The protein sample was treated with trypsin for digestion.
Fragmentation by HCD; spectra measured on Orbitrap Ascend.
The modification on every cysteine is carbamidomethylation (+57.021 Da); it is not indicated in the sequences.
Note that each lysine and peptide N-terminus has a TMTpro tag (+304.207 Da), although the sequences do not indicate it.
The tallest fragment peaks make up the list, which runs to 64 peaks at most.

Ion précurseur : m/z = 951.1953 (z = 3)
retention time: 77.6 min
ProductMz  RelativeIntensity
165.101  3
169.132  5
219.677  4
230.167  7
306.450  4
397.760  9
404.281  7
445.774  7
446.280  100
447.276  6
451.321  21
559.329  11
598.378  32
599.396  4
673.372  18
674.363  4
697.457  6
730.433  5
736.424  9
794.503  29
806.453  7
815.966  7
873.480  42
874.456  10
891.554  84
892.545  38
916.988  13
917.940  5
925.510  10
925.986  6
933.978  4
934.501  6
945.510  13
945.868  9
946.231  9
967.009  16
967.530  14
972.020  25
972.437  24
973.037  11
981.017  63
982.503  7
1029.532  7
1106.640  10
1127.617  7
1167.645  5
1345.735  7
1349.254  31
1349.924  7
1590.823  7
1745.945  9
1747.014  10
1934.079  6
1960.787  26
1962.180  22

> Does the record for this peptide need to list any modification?
No, none to report.

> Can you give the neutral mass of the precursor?
In daltons, 2850.564, from (m/z − 1.00728) × 3.

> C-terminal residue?
It is lysine (K).

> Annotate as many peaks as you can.
m/z 451.321: y1
m/z 598.378: y2
m/z 697.457: y3
m/z 794.503: y4
m/z 397.760: y4++
m/z 891.554: y5
m/z 446.280: y5++
m/z 1106.640: y7
m/z 925.510: y14++
m/z 404.281: b1
m/z 559.329: b7++
m/z 1345.735: b9
m/z 673.372: b9++
m/z 815.966: b12++
m/z 1745.945: b13
m/z 873.480: b13++
m/z 916.988: b14++
m/z 981.017: b15++
m/z 1029.532: b16++
m/z 1127.617: b18++
m/z 973.037: y15-H2O++
m/z 972.020: b15-H2O++
m/z 945.510: parent-NH3+++

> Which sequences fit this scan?
- VSLERLDLDLTADSQPPVFK [near certain, 99%]

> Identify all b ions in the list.
b1, b7, b9, b12, b13, b14, b15, b16 and b18.

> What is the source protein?
Transcription intermediary factor 1-beta (TRIM28, Q13263, Homo sapiens), residues 488 to 507 (shared; other genes: 1).

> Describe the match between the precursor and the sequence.
The theoretical m/z is 951.2069, which gives an error of -12.2 ppm.

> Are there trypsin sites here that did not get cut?
1 in total, after R5.